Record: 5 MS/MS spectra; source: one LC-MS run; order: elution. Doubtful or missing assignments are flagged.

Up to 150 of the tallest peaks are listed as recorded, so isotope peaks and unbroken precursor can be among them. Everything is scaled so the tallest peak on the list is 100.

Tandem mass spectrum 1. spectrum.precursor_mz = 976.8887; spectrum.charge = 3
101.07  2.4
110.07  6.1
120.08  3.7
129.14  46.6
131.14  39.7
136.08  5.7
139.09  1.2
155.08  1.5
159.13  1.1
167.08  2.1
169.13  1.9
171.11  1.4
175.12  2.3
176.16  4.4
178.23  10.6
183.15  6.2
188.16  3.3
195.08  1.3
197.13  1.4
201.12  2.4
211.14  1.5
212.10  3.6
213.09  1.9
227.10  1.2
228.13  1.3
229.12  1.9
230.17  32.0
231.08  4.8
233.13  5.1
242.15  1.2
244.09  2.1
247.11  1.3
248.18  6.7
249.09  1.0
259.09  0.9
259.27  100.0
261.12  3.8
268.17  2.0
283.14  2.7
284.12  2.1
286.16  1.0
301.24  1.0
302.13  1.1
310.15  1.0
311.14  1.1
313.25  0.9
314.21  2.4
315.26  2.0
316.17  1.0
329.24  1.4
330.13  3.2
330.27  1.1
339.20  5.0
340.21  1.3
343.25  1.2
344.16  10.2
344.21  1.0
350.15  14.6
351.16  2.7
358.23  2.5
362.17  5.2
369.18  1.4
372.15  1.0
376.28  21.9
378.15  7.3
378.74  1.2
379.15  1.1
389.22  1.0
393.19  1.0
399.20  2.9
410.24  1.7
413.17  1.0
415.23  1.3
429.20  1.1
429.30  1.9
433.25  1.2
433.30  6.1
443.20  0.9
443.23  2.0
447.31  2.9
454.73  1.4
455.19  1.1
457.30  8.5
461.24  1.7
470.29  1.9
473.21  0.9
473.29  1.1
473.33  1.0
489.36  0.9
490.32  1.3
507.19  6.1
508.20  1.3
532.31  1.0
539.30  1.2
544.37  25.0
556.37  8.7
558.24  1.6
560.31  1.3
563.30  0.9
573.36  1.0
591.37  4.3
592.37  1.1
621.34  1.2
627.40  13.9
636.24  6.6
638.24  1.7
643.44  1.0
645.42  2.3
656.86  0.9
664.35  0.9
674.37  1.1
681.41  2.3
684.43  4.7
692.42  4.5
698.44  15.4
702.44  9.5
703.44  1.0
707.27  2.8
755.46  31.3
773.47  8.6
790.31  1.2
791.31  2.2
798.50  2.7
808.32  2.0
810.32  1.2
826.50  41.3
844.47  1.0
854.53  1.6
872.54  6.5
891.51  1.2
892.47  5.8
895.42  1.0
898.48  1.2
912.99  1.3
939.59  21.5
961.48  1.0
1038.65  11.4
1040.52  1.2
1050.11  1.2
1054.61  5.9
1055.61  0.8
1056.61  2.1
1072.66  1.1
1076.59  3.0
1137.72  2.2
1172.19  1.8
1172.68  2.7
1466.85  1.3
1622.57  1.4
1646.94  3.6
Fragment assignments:
376.28 y1
447.31 y2
544.37 y3
645.42 y4
702.44 y5
773.47 y6
872.54 y7
1072.66 y9
358.23 b2
457.30 b3
556.37 b4
627.40 b5
698.44 b6
755.46 b7
826.50 b8
939.59 b9
1038.65 b10
1137.72 b11
1466.85 b14
314.21 y4-H2O^2
684.43 y5-H2O
854.53 y7-H2O
429.30 a3
798.50 a8
171.11 int(AV)
201.12 int(TV)
227.10 int(EP)
228.13 int(VAG)
229.12 int(VE)
233.13 int(PY-CO)
242.15 int(VAA)
261.12 int(PY)
330.13 int(VN[Deamidated]D)
344.16 int(PYT-H2O)
362.17 int(PYT)
429.20 int(VVN[Deamidated]D)
461.24 int(PYTV)
560.31 int(PYTVV)
136.08 Imm-Y
230.17 intact tag
129.14 reporter ion
131.14 reporter ion
703.44 y5 13C
Best candidate: [TMT6plex]-GAVVAAGAIVVN[Deamidated]DVEPYTVVAGTPAK[TMT6plex] at M+1 (confidence 0.90)

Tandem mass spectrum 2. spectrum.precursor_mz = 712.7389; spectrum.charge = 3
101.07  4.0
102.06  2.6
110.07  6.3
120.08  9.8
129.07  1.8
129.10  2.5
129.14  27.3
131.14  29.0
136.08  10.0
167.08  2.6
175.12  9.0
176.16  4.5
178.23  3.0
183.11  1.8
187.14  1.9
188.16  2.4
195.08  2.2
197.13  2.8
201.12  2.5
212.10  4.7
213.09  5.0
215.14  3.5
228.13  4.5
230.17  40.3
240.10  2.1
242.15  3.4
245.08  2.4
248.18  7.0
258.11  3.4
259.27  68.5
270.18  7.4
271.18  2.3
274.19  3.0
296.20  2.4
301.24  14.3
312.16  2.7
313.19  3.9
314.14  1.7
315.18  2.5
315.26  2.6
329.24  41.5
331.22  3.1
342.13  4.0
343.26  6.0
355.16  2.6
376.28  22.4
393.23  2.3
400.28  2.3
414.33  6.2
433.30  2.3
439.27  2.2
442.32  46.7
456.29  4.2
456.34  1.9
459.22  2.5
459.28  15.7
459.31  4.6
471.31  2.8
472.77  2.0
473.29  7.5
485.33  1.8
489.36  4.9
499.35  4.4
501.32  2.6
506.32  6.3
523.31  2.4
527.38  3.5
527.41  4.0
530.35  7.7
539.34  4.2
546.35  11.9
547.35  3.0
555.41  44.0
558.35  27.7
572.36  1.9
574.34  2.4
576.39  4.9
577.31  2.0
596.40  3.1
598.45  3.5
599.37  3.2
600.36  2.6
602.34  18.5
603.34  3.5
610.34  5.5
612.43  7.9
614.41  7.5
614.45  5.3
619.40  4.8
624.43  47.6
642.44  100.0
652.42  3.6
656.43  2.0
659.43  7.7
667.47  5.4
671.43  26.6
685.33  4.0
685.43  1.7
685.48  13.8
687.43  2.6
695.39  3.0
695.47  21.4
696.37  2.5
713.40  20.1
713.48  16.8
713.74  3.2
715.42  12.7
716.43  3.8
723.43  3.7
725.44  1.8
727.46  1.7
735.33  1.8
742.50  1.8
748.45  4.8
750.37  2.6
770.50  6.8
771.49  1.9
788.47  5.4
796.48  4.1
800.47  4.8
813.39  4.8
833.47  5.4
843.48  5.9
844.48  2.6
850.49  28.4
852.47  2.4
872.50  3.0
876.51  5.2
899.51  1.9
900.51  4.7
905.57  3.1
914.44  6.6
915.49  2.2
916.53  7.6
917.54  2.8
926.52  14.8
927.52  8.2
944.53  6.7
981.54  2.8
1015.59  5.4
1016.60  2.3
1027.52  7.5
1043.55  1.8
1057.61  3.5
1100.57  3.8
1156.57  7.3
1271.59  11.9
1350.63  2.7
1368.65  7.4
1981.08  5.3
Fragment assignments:
376.28 y1
523.31 y2
610.34 y3
723.43 y4
852.47 y5
473.29 b2
602.34 b3
715.42 b4
843.48 b5
944.53 b6
472.77 b6^2
1057.61 b7
459.31 y2-CH4SO
546.35 y3-CH4SO
659.43 y4-CH4SO
788.47 y5-CH4SO
926.52 b6-H2O
574.34 a3
687.43 a4
916.53 a6
101.07 Imm-Q
102.06 Imm-E
230.17 intact tag
129.14 reporter ion
131.14 reporter ion
547.35 y3-CH4SO 13C
603.34 b3 13C
716.43 b4 13C
844.48 b5 13C
917.54 a6 13C
927.52 b6-H2O 13C
Best candidate: K[TMT6plex]DELQTIVQELSM[Oxidation]K[TMT6plex] (confidence 0.85)

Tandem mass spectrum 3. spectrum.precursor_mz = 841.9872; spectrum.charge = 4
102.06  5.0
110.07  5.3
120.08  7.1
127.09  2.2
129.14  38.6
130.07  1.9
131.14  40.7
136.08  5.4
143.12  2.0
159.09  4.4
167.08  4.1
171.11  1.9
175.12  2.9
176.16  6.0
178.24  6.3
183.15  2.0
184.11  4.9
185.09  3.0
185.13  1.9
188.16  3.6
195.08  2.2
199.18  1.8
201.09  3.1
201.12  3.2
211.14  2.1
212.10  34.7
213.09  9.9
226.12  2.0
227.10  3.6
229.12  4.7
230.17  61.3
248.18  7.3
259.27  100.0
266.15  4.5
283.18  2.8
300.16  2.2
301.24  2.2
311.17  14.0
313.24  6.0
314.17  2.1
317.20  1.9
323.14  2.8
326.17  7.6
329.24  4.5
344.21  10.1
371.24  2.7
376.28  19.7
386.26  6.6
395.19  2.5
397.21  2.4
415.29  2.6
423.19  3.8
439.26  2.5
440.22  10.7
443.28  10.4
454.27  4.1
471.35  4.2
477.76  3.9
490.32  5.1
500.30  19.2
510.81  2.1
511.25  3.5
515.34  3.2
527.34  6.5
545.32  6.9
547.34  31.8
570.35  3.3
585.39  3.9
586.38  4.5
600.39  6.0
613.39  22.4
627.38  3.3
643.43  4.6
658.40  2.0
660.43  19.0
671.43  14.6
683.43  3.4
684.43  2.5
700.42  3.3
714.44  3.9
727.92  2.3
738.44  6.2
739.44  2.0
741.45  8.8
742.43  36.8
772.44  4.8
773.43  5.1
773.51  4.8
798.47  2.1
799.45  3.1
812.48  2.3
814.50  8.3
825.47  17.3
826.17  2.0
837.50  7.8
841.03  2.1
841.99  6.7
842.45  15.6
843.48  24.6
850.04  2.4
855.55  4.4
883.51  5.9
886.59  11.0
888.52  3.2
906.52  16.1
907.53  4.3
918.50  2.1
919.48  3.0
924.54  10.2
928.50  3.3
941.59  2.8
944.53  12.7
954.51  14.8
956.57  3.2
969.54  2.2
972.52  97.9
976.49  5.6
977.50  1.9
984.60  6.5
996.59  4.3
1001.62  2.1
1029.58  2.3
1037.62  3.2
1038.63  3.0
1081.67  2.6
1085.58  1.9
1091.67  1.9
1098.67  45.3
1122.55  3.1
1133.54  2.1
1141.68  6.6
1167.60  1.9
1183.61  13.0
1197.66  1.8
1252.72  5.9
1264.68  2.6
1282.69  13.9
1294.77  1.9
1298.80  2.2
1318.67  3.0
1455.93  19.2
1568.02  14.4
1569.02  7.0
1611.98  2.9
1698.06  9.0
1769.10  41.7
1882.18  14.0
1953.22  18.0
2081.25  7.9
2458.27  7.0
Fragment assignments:
376.28 y1
490.32 y2
547.34 y3
660.43 y4
773.51 y5
886.59 y6
1001.62 y7
1098.67 y8
1455.93 y9
1698.06 y11
1769.10 y12
1882.18 y13
941.59 y13^2
1953.22 y14
344.21 b1
443.28 b2
500.30 b3
613.39 b4
742.43 b5
972.52 b7
1183.61 b9
1282.69 b10
984.60 y7-NH3
1252.72 y19-NH3^2
825.47 b6-H2O
954.51 b7-H2O
1264.68 b10-H2O
415.29 a2
585.39 a4
714.44 a5
944.53 a7
143.12 int(GL-CO)
171.11 int(GL)
184.11 int(PN-CO)
185.09 int(PD-CO)
185.13 int(AI)
201.09 int(EA)
201.12 int(VE-CO)
212.10 int(PN)
213.09 int(PD)
227.10 int(EP)
229.12 int(VE)
300.16 int(GLE)
311.17 int(PNV)
314.17 int(EAI)
326.17 int(PDL)
439.26 int(PDLI)
440.22 int(EPNV)
471.35 int(LK[TMT6plex])
511.25 int(PNVEA)
570.35 int(K[TMT6plex]PD)
600.39 int(ELK[TMT6plex])
671.43 int(AELK[TMT6plex])
683.43 int(LK[TMT6plex]PD)
102.06 Imm-E
230.17 intact tag
129.14 reporter ion
131.14 reporter ion
684.43 int(LK[TMT6plex]PD) 13C
Best candidate: [TMT6plex]-NVGLETEPNVEAIAELK[TMT6plex]PDLIIGNK[TMT6plex] at M+1 (confidence 0.99)

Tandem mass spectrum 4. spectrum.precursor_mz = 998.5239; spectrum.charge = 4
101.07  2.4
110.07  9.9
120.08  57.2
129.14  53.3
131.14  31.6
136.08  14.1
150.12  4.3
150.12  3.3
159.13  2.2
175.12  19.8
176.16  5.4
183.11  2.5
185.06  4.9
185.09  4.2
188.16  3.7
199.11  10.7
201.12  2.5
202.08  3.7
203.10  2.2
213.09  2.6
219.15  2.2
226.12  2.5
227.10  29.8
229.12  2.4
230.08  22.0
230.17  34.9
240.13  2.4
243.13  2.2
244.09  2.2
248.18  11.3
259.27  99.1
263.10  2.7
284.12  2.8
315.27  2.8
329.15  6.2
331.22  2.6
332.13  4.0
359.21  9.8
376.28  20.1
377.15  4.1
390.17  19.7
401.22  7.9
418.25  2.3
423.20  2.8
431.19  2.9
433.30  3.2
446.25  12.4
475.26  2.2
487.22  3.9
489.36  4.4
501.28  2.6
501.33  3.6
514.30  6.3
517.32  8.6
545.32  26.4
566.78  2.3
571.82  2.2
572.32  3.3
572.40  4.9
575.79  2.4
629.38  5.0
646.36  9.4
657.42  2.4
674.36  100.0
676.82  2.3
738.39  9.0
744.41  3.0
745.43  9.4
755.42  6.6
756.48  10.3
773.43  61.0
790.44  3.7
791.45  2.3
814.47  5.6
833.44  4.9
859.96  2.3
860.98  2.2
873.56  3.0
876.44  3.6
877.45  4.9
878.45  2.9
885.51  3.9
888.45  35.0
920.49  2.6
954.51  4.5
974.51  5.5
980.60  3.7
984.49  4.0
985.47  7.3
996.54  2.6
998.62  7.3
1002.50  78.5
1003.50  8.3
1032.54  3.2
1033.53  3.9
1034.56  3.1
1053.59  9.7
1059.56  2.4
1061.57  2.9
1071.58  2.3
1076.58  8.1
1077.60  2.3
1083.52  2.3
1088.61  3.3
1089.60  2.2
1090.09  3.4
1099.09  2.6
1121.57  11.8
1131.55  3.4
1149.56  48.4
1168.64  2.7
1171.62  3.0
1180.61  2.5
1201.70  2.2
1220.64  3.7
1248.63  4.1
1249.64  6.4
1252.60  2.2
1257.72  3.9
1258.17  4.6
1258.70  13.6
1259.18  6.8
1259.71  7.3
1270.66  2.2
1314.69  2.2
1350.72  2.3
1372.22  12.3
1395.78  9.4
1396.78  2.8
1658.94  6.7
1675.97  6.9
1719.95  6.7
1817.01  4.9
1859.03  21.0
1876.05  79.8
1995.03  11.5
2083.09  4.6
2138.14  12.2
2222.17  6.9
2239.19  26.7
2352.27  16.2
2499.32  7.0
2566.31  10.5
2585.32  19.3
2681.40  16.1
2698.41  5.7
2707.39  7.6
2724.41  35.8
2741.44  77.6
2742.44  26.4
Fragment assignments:
175.12 y1
401.22 y3
514.30 y4
1076.58 y9
1675.97 y12
1876.05 y14
2138.14 y16
2239.19 y17
2352.27 y18
1258.17 y19^2
2741.44 y21
996.54 y23^3
359.21 b1
446.25 b2
545.32 b3
674.36 b4
773.43 b5
888.45 b6
1002.50 b7
1149.56 b8
1248.63 b9
501.28 y8-H2O^2
1059.56 y9-NH3
1658.94 y12-NH3
1859.03 y14-NH3
2222.17 y17-NH3
2724.41 y21-NH3
755.42 b5-H2O
984.49 b7-H2O
985.47 b7-NH3
1131.55 b8-H2O
331.22 a1
418.25 a2
517.32 a3
646.36 a4
745.43 a5
974.51 a7
1121.57 a8
1220.64 a9
1995.03 precursor^2
199.11 int(PE-CO)
201.12 int(VE-CO)
202.08 int(N[Deamidated]N-CO)
227.10 int(PE)
229.12 int(VE)
230.08 int(N[Deamidated]N)
243.13 int(LE)
263.10 int(FD)
329.15 int(VN[Deamidated]N)
377.15 int(N[Deamidated]NF)
390.17 int(PEY)
657.42 int(K[TMT6plex]LEG)
120.08 Imm-F
136.08 Imm-Y
230.17 intact tag
129.14 reporter ion
131.14 reporter ion
1003.50 b7 13C
2742.44 y21 13C
Best candidate: [TMT6plex]-ESVEVN[Deamidated]NFVPEYLTFDAEK[TMT6plex]LEGTFTRLPER at M+2 (confidence 0.85)

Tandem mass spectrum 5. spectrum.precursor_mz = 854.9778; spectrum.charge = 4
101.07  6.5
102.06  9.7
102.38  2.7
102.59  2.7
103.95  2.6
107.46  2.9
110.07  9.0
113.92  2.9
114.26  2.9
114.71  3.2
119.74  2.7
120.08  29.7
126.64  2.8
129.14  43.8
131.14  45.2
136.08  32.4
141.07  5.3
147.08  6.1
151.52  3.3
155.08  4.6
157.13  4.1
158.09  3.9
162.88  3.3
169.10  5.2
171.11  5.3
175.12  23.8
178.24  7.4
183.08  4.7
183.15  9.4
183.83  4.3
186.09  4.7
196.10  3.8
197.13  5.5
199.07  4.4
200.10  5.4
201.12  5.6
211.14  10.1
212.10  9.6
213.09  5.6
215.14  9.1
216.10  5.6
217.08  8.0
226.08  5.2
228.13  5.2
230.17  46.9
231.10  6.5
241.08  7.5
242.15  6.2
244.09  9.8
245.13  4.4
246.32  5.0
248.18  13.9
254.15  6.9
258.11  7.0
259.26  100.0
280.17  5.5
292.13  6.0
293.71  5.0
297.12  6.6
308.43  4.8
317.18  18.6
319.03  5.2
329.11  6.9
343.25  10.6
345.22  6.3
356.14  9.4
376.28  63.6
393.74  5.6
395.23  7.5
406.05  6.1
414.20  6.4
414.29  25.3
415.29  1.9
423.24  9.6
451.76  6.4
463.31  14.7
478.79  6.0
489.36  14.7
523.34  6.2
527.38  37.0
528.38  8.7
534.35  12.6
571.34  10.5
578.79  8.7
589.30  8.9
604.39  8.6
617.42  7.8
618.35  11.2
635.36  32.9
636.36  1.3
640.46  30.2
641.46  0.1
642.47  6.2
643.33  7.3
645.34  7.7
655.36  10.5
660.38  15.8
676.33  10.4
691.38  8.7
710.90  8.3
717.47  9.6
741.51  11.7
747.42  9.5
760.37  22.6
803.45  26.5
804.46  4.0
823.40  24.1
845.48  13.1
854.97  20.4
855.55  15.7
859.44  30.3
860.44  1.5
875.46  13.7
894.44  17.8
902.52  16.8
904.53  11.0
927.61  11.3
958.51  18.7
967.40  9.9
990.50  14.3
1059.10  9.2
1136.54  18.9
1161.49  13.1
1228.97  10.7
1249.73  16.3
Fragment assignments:
376.28 y1
489.36 y2
604.39 y3
717.47 y4
927.61 y6
635.36 b3
803.45 b5
902.52 b6
101.07 Imm-Q
102.06 Imm-E
120.08 Imm-F
136.08 Imm-Y
230.17 intact tag
129.14 reporter ion
131.14 reporter ion
636.36 b3 13C
804.46 b5 13C
Best candidate: [TMT6plex]-EYIPAVQAGLEDALEN[Deamidated]GVLAGFPLIDIK[TMT6plex] at M+2 (confidence 0.80); [TMT6plex]-EYIPAVQAGLEDALENGVLAGFPLIDIK[TMT6plex] at M+3 (confidence 0.05)
The extra dalton could be deamidation or an isotope peak.

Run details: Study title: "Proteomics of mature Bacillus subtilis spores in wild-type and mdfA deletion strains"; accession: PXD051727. The sample is from Bacillus subtilis PY79. Digestion was done with trypsin. Measured on Orbitrap Fusion.